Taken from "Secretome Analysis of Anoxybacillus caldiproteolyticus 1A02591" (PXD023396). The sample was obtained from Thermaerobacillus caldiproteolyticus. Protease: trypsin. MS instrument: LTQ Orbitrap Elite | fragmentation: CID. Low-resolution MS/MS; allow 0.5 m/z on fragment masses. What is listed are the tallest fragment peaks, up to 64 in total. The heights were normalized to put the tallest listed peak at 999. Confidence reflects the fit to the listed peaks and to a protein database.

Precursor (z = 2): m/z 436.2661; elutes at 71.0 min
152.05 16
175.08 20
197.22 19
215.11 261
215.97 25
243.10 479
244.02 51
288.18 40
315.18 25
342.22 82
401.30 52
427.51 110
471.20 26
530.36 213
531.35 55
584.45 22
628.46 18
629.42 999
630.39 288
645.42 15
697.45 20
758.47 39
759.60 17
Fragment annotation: 175.08: y1 +R; 288.18: y2 +I; 401.30: y3 +I; 530.36: y4 +E; 629.42: y5 +V; 315.18: y5^2+; 758.47: y6 +E; 243.10: b2 +LE; 342.22: b3 +V; 471.20: b4 +E; 584.45: b5 +I; 697.45: b6 +I; 215.11: a2; 427.51: precursor-18^2+; 531.35: y4 M+1; 630.39: y5 M+1; 759.60: y6 M+1
Assignment: LEVEIIR - almost certain
Elemental formula: C39H70N10O12; Calculated monoisotopic mass: 870.5175 Da; Mass error: +0.2 ppm; Observed mass: 870.518 Da; Order not shown by the fragments: none